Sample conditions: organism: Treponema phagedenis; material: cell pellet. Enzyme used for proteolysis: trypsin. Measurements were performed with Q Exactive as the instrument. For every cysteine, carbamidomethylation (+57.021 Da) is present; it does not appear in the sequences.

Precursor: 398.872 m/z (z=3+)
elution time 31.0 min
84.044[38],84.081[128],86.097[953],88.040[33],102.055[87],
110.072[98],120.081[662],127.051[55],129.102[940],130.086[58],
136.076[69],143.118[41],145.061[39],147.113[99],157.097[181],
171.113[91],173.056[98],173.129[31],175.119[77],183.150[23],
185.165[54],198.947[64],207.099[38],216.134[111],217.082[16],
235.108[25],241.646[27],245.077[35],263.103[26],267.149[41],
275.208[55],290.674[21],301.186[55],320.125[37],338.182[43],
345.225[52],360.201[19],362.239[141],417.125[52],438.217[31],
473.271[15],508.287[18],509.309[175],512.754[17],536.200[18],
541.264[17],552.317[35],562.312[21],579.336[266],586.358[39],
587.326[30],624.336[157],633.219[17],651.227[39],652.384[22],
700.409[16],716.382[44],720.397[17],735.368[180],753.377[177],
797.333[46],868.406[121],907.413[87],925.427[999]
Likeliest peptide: LGVGDEDFSKK
Confidence: 0.99
Calculated mass: 1193.5928 Da; Protein match: Selenium metabolism protein YedF (yedF, A0A0B7GUF4); Observed mass: 1193.594 Da; Order taken from the database: none
Peak assignments:
925.427 → y8
86.097 → L/I immonium
129.102 → y1-18
120.081 → F immonium
157.097 → int. GV
735.368 → y6-18
753.377 → y6
509.309 → y4
624.336 → y5
362.239 → y3
84.081 → K-17 immonium
868.406 → y7
216.134 → int. SK
147.113 → y1
173.056 → int. GD
171.113 → b2
102.055 → E immonium
907.413 → y8-18
130.086 → y1-17
275.208 → y2
417.125 → int. GDED
143.118 → a2
145.061 → int. GD-28
84.044 → E-18 immonium
245.077 → int. DE
88.040 → D immonium
263.103 → int. DF
235.108 → int. FS
541.264 → y10^2
512.754 → y9^2
217.082 → int. DE-28